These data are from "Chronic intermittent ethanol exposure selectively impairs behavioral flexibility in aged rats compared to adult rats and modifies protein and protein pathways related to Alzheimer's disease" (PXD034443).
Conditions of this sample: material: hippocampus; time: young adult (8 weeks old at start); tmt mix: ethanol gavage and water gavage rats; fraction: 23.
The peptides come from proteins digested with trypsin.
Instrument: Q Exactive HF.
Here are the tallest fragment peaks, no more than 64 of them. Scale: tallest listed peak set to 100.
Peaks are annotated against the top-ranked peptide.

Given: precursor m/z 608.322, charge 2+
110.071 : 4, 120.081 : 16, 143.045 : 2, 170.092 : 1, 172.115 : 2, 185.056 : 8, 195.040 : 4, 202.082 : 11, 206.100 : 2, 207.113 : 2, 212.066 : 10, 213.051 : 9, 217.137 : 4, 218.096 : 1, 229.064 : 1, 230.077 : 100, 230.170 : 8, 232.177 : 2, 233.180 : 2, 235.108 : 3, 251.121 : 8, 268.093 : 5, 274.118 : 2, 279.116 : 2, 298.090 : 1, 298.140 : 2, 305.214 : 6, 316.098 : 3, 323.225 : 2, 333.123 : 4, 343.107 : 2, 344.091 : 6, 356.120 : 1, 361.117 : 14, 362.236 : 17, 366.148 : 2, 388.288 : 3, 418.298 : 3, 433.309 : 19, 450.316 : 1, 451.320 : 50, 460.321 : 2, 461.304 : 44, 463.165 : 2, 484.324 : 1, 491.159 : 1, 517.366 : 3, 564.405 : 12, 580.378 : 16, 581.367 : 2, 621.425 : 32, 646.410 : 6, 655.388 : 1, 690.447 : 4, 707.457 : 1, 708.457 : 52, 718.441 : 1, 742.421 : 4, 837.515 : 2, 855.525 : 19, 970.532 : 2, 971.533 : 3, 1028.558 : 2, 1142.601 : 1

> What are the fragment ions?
{"451.320": "y1", "564.405": "y2", "621.425": "y3", "708.457": "y4", "855.525": "y5", "230.077": "b2", "361.117": "b3", "433.309": "y1-H2O", "690.447": "y4-H2O", "837.515": "y5-H2O", "212.066": "b2-H2O", "213.051": "b2-NH3", "343.107": "b3-H2O", "344.091": "b3-NH3", "491.159": "b4-NH3", "202.082": "a2", "333.123": "a3", "207.113": "FS-CO internal", "235.108": "FS internal", "251.121": "MF-CO internal", "279.116": "MF internal", "366.148": "MFS internal", "120.081": "imm(F)", "305.214": "tag ion"}

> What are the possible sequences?
DNMFSGLK(tmtpro), 99%

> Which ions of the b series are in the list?
b2 and b3.